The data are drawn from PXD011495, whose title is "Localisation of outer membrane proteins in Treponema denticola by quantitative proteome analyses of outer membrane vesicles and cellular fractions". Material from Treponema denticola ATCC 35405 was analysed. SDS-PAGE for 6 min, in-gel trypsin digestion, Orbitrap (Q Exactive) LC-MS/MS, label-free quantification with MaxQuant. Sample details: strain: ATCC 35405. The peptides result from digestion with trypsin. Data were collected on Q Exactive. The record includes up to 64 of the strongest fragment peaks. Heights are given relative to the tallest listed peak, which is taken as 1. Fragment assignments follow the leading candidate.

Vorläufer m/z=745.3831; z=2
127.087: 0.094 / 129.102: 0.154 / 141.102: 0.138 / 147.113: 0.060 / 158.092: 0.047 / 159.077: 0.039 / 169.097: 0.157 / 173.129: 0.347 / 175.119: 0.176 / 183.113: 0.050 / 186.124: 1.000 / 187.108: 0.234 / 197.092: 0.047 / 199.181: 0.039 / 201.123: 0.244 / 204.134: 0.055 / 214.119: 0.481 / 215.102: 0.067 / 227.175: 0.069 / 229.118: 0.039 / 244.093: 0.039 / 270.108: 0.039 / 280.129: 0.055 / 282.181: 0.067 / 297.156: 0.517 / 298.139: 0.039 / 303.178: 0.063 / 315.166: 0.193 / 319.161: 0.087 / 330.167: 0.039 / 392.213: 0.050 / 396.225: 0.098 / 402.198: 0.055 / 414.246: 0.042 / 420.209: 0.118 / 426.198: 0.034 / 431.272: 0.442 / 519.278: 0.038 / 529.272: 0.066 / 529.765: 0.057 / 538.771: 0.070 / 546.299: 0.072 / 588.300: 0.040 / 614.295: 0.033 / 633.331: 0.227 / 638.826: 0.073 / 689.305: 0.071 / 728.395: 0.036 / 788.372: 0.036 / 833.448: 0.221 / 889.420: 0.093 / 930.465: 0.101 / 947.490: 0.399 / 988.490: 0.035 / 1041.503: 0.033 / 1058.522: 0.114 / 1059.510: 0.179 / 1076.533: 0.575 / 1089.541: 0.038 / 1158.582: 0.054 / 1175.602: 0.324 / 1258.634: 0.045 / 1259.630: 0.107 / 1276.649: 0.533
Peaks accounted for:
m/z 175.119: y1
m/z 303.178: y2
m/z 431.272: y3
m/z 546.299: y4
m/z 633.331: y5
m/z 833.448: y7
m/z 947.490: y8
m/z 1076.533: y9
m/z 538.771: y9 2+
m/z 1175.602: y10
m/z 588.300: y10 2+
m/z 1276.649: y11
m/z 638.826: y11 2+
m/z 214.119: b2
m/z 315.166: b3
m/z 158.092: y1-NH3
m/z 414.246: y3-NH3
m/z 529.272: y4-NH3
m/z 930.465: y8-NH3
m/z 1058.522: y9-H2O
m/z 529.765: y9-H2O 2+
m/z 1158.582: y10-NH3
m/z 1258.634: y11-H2O
m/z 1259.630: y11-NH3
m/z 197.092: b2-NH3
m/z 297.156: b3-H2O
m/z 298.139: b3-NH3
m/z 396.225: b4-H2O
m/z 186.124: a2
m/z 173.129: VT-CO internal
m/z 183.113: VT-H2O internal
m/z 201.123: VT internal
m/z 229.118: VE internal
m/z 244.093: EN internal
m/z 330.167: TVE internal
m/z 402.198: NSLS internal
First choice: NVTVENSLSDKQR
How sure: very strong, 99%
Modified residues: none
Calculated monoisotopic mass: 1488.7532 Da
Matched intensity: 77%
Taxon: Treponema denticola
Measured neutral mass: 1488.752 Da
Order taken from the database: N1-V2, S7-L8